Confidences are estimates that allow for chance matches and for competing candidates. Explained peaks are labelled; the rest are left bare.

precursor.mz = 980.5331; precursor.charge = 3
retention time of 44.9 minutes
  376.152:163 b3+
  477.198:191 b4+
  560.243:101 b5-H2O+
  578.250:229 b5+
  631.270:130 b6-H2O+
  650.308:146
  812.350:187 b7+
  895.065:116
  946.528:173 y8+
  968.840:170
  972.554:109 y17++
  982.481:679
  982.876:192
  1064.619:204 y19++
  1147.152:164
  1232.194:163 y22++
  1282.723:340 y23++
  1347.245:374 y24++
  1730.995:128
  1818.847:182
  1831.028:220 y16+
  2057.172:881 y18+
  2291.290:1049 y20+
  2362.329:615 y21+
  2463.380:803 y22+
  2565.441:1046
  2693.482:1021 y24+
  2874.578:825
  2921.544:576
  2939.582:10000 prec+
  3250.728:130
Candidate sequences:
  M[Oxidation]VETTAYALLTSLNLKDINYVNPVIK 0.90
Modifications: oxidation on M1; Calculated mass: 2938.5725 Da; Precursor error: +1.7 ppm; Explained intensity: 80%; Backbone bonds with an ion: 10 of 25; Species: Homo sapiens; Observed mass: 2938.577 Da; Order not shown by the fragments: M1-V2, T11-I18, N19-K26

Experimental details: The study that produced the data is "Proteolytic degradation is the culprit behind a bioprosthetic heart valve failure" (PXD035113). Species: Homo sapiens. The protease used was trypsin. Measured on maXis.